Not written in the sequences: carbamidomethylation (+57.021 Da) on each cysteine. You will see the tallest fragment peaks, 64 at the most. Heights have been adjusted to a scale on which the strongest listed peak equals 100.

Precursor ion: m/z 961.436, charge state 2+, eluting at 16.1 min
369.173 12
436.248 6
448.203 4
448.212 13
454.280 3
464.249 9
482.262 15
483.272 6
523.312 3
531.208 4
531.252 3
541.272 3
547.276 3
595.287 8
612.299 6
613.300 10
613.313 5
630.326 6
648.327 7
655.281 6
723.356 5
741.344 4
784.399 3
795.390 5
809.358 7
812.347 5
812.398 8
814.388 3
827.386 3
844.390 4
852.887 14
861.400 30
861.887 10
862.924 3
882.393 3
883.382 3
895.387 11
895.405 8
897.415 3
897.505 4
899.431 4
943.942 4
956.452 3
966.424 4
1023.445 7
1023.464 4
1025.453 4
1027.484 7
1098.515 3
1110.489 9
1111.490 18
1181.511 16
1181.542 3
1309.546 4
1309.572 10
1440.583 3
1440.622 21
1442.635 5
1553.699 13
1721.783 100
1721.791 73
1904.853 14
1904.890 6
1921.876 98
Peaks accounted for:
- parent, 1921.876
- y17, 1721.791
- y17++, 861.400
- y14, 1440.622
- y12, 1181.511
- b5, 482.262
- y17-NH3++, 852.887
- y4, 448.212
- y15, 1553.699
- b4, 369.173
- y8, 895.387
- b6, 613.300
- y13, 1309.572
- b5-H2O, 464.249
- y11, 1110.489
- b6-H2O, 595.287
- b8, 812.398
- y6, 648.327
- b11, 1027.484
- y10, 1023.445
- y13++, 655.281
- y6-H2O, 630.326
- b7-H2O, 723.356
- b9, 899.431
- y9, 966.424
- b10, 956.452
- a8, 784.399
- y5, 547.276
- b9-NH3, 882.393
Top hit: EAPAIMQASGASCTVSDAR
Posterior probability: 98%
Monoisotopic mass: 1920.8670 Da; Bonds covered: 12 of 18

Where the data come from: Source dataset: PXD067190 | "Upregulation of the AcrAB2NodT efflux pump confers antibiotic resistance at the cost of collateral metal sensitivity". The sample originates from Caulobacter vibrioides. The study asks what physiological cost comes from constitutive upregulation of the AcrAB2NodT efflux pump in a Caulobacter vibrioides tipR deletion mutant, which is sensitive to copper and other transition metals. Whole-cell proteomes of exponential-phase cultures, treated with copper for one hour, were analysed by LC-MS/MS. The sample: material: whole cells (total protein fraction). The digest was prepared with trypsin. Measurements were performed with timsTOF Pro as the instrument.